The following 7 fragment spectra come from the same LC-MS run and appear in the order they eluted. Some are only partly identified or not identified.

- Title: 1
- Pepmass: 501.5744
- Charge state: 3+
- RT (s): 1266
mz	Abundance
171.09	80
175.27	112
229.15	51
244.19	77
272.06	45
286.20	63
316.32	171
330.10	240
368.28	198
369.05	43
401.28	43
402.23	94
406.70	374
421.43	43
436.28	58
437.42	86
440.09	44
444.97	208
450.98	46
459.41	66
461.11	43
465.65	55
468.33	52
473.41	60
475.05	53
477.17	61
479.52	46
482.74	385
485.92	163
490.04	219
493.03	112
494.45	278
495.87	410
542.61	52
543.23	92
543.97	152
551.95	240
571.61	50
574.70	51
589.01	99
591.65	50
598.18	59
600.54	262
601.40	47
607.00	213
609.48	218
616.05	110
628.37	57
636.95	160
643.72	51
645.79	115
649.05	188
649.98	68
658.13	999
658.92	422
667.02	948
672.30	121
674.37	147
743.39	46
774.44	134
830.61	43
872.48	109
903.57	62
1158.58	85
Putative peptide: GLDDDAREYHRR (0.95)
Identified fragments: b2+ 171.09; y1+ 175.27; b3+ 286.20; y4++ 316.32; y7+++ 330.10; y8+++ 368.28; b4+ 401.28; y9+++ 406.70; y10+++ 444.97; y3+ 468.33; y11+++ 482.74; y7++ 494.45; prec-H2O+++ 495.87; y8++ 551.95; y9-H2O++ 600.54; y9++ 609.48; y10++ 667.02; b8+ 872.48

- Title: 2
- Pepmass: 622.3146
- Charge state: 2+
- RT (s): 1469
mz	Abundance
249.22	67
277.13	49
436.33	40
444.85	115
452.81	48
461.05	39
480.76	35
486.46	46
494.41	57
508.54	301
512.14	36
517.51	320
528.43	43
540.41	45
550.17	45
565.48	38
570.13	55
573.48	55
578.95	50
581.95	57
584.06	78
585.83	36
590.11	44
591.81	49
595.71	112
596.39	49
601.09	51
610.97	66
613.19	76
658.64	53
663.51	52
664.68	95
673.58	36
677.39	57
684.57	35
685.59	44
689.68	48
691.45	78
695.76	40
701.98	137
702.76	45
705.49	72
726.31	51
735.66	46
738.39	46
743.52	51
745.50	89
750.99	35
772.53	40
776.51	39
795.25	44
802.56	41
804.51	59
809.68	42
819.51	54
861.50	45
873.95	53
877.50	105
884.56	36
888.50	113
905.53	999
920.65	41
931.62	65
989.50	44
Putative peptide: no reliable match

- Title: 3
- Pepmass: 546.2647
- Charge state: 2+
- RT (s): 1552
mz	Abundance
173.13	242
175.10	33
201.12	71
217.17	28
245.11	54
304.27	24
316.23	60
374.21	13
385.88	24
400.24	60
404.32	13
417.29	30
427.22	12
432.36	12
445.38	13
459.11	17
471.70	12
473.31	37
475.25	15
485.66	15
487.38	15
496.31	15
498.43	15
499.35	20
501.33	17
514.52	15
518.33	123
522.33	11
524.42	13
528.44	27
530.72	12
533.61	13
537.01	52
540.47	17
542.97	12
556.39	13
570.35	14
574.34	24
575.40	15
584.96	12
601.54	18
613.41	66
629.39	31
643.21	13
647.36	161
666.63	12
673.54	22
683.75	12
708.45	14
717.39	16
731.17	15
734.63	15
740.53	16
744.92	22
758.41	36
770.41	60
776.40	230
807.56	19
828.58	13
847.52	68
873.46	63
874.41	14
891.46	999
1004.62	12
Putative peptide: SLEEDTLER (0.75); else SLEDETLER (0.20)
These differ by one swap of neighbours.
Identified fragments (best match): a2+ 173.13; y1+ 175.10; b2+ 201.12; y2+ 304.27; y3-NH3+ 400.24; y3+ 417.29; y4+ 518.33; b5+ 574.34; a6+ 647.36; b7-H2O+ 770.41; y7-H2O+ 873.46; y7+ 891.46

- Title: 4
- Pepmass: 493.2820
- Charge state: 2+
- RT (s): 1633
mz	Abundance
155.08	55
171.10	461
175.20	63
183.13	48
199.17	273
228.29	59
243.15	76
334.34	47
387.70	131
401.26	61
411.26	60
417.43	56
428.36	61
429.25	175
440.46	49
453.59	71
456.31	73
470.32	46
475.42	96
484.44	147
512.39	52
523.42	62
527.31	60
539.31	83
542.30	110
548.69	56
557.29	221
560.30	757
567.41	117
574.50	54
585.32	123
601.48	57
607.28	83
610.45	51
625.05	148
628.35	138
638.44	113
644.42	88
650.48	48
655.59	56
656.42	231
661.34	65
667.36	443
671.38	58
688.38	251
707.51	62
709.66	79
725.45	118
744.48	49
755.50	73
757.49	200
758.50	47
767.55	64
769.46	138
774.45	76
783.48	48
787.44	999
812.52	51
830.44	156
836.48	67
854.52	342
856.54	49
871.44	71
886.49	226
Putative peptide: VVVKPDSEL (0.99)
Identified fragments: a2+ 171.10; b2+ 199.17; y2-H2O+ 243.15; prec-H2O++ 484.44; b5+ 523.42; y5-H2O+ 542.30; y5+ 560.30; a6+ 610.45; b6+ 638.44; y6-NH3+ 671.38; y6+ 688.38; b7-H2O+ 707.51; b7+ 725.45; y7-H2O+ 769.46; y7+ 787.44; b8-H2O+ 836.48; b8+ 854.52; y8+ 886.49

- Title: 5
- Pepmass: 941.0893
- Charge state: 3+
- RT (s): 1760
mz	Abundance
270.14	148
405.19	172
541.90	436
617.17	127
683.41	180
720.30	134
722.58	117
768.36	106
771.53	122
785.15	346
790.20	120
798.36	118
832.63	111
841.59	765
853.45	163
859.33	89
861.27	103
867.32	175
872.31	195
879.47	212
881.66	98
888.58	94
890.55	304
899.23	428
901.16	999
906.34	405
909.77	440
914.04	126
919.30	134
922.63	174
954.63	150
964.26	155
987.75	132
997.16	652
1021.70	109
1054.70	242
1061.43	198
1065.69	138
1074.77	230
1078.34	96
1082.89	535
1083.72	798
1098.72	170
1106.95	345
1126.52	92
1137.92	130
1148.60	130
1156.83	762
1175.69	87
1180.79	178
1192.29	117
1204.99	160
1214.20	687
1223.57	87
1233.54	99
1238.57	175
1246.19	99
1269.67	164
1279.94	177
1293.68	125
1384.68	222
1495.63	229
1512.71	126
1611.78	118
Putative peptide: unassigned

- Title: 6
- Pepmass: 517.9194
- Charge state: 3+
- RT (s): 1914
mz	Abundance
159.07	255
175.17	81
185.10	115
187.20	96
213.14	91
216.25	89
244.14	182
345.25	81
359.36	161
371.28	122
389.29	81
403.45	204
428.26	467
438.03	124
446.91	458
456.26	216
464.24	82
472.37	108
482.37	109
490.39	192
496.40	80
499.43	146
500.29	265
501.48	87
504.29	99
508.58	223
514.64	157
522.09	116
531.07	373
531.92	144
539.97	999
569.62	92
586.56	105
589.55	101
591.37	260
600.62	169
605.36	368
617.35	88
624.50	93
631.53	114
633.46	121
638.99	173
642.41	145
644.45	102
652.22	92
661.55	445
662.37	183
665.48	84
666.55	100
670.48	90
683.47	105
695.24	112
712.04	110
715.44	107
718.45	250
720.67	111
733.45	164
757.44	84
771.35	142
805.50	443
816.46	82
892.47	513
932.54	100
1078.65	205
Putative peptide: ETGWWSSITNKDK (0.99)
Identified fragments: imm(W) 159.07; b2-H2O+ 213.14; y2-H2O+ 244.14; y7++ 403.45; y8++ 446.91; b4-H2O+ 456.26; y4+ 504.29; y9++ 539.97; y5+ 605.36; y11++ 661.55; y12++ 712.04; y6+ 718.45; y7+ 805.50; y8+ 892.47; y9+ 1078.65

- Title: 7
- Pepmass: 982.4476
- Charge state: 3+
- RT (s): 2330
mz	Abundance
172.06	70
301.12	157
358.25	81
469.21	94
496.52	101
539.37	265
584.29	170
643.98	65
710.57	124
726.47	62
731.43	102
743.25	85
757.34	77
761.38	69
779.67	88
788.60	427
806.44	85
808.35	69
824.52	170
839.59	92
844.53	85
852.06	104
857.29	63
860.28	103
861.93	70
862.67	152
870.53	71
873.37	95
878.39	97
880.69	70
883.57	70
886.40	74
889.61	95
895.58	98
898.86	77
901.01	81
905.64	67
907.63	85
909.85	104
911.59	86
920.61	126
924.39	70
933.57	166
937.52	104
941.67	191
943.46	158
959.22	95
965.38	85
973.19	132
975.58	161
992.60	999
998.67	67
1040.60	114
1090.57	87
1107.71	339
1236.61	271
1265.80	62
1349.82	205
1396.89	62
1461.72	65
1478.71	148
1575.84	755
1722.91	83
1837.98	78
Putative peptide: no peptide assigned

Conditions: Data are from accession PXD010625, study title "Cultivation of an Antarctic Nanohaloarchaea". The sample: run type: fraction series; organism: Candidatus Nanohaloarchaeum antarcticus with Halorubrum lacusprofundi (enrichment co-culture); material: cells (whole cell protein extract); extract: SDS-PAGE gel slice, in-gel trypsin digest; fraction: gel slice 95-175 kDa. Protease: trypsin. Instrument of acquisition: Orbitrap Fusion Lumos. MS2 resolution: low (0.5 m/z tolerance).